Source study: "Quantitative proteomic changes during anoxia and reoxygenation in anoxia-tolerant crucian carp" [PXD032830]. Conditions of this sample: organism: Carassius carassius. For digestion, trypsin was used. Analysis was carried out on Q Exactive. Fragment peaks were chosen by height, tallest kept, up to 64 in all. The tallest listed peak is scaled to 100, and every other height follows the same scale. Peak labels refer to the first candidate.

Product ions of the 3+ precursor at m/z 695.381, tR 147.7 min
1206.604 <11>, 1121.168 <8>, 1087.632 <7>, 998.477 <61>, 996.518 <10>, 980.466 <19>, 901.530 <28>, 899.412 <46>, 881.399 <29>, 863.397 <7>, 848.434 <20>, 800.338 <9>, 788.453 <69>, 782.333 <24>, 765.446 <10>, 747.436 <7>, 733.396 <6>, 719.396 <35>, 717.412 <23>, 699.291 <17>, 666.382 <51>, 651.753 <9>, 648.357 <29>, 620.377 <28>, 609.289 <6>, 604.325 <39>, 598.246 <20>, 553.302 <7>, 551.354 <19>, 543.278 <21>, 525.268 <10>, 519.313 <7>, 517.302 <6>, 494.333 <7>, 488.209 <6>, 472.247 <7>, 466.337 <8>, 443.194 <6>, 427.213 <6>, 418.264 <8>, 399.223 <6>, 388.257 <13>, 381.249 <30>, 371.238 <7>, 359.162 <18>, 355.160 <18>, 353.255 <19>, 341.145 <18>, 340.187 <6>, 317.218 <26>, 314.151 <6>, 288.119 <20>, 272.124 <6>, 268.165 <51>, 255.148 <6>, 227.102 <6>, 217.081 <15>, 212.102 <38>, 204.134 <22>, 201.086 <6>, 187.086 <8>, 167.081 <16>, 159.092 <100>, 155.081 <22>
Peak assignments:
204.134	y2
317.218	y3
418.264	y4
519.313	y5
648.357	y6
719.396	y7
848.434	y8
1206.604	y11
155.081	b2
268.165	b3
381.249	b4
494.333	b5
551.354	b6
666.382	b7
765.446	b8
747.436	b8-H2O
353.255	a4
466.337	a5
272.124	internal GDV
399.223	internal LLGD
Putative IDs: {"PGILLGDVLPNFEAETTIGK": "confident, 99%"}
Cleavages seen: 15 of 19
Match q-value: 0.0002
Measured neutral mass: 2083.121 Da